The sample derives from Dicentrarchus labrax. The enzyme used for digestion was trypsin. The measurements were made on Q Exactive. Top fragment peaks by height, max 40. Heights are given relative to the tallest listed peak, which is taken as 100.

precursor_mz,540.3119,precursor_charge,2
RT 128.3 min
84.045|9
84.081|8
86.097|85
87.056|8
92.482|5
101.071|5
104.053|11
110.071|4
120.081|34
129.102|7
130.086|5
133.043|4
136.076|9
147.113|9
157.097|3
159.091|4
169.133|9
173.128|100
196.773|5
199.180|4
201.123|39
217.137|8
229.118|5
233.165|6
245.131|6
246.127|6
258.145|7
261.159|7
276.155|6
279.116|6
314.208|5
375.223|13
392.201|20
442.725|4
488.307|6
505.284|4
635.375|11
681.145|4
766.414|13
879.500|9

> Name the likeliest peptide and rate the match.
SLLMFLVEK, near certain

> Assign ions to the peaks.
immonium E-H2O at 84.045, immonium K-NH3 at 84.081, immonium L/I at 86.097, immonium M at 104.053, immonium F at 120.081, y1-H2O+ at 129.102, y1-NH3+ at 130.086, y1+ at 147.113, a2+ at 173.128, b2+ at 201.123, LM-CO internal at 217.137, VE internal at 229.118, FL-CO internal at 233.165, LM internal at 245.131, y2-H2O+ at 258.145, FL internal at 261.159, y2+ at 276.155, MF internal at 279.116, b3+ at 314.208, y3+ at 375.223, LMF internal at 392.201, y4+ at 488.307, LLMF internal at 505.284, y5+ at 635.375, y6+ at 766.414, y7+ at 879.500

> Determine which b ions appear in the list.
b2 and b3.

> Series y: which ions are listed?
y1, y2, y3, y4, y5, y6 and y7.

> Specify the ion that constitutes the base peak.
m/z 173.128 is assigned as a2+, that is, the first 2 residues (SL), charge 1+, minus CO.